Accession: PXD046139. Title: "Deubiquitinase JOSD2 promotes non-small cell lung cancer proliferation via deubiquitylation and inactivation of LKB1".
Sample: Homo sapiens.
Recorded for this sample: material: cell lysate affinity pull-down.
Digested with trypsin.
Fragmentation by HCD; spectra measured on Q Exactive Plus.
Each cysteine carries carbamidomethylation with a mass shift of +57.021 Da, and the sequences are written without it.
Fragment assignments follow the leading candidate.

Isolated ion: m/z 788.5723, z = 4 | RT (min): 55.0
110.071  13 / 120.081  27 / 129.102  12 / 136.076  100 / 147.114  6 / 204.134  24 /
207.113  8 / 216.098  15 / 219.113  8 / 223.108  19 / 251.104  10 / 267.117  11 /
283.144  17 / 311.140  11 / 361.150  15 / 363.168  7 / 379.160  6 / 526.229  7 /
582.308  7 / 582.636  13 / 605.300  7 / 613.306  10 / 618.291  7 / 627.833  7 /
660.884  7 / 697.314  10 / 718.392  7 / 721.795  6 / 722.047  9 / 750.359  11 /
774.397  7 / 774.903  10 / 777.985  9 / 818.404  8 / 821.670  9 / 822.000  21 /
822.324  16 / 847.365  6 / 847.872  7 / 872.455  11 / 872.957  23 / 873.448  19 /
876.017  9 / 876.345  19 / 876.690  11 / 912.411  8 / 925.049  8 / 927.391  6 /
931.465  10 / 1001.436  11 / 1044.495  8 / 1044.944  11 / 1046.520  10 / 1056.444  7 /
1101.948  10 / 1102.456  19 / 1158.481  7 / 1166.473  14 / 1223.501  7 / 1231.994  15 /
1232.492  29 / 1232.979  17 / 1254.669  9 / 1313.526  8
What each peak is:
147.114: y1
204.134: y2
613.306: y5
750.359: y6
697.314: y11²⁺
847.365: y13²⁺
927.391: y14²⁺
1101.948: y17²⁺
1166.473: y18²⁺
777.985: y18³⁺
1231.994: y19²⁺
821.670: y19³⁺
1313.526: y20²⁺
876.017: y20³⁺
925.049: y21³⁺
251.104: b2
379.160: b3
526.229: b4
129.102: y1-H2O
1223.501: y19-NH3²⁺
361.150: b3-H2O
223.108: a2
216.098: SQ internal
283.144: FY-CO internal
311.140: FY internal
363.168: SQF internal
110.071: imm. H
120.081: imm. F
136.076: imm. Y
822.000: y19³⁺+i
847.872: y13²⁺+i
876.345: y20³⁺+i
1102.456: y17²⁺+i
1232.492: y19²⁺+i
Suggested sequence: YSQFYMEDSFCHYNMFNHHFFDGK, firm
Chemical formula: C145H183N35O40S3 | Monoisotopic mass: 3150.2524 Da | Precursor mass error: +2.4 ppm | Cleavages seen: 13 of 23 | Source protein: rRNA N(6)-adenosine-methyltransferase ZCCHC4 (ZCCHC4, Q9H5U6) | Protein positions: 230-253 | Taxon: Homo sapiens | Precursor neutral mass: 3150.260 Da | Stretches of unproven order: Y1-S2, D8-F10, H12-Y13, N14-H18, F20-D22